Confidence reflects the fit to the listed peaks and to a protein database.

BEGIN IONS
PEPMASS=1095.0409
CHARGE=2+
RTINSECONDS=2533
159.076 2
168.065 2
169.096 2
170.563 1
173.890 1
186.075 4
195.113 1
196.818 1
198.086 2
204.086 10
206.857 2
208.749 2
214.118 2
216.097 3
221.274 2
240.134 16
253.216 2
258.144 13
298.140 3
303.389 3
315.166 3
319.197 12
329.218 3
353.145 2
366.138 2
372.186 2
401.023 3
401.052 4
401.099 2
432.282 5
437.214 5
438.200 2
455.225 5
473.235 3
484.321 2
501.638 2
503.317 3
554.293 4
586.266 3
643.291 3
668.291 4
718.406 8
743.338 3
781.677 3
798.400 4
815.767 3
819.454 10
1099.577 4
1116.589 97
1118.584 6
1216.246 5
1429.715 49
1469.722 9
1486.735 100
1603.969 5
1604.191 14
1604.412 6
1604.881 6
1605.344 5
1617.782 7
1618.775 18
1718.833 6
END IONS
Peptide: VSAVNTMGPSEPAETNTAITAK
Confidence: almost certain, 99%
Mods: none; Share of listed intensity explained: 70%; Bond coverage: 11 of 21; Observed mass: 2188.067 Da
Peak annotations:
m/z 159.076: internal SA
m/z 169.096: b2-H2O
m/z 198.086: internal NT-H2O
m/z 214.118: internal VN
m/z 216.097: internal NT
m/z 240.134: b3-H2O
m/z 258.144: b3
m/z 298.140: internal EPA
m/z 315.166: internal VNT
m/z 319.197: y3
m/z 372.186: internal SAVN
m/z 432.282: y4
m/z 503.317: y5
m/z 554.293: b6-H2O
m/z 718.406: y7
m/z 743.338: b8-NH3
m/z 819.454: y8
m/z 1116.589: y11
m/z 1429.715: y14
m/z 1469.722: y15-NH3
m/z 1486.735: y15
m/z 1617.782: y16
m/z 1718.833: y17

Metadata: The sample analysed here came from Schistosoma mansoni. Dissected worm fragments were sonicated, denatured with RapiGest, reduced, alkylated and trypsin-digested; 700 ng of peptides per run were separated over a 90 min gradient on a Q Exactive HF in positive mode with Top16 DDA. Experimental condition: material: esophageal fragment of adult worm; time: adult, 45 days after mouse infection. The proteins underwent trypsin digestion. Instrument for these spectra: Q Exactive HF.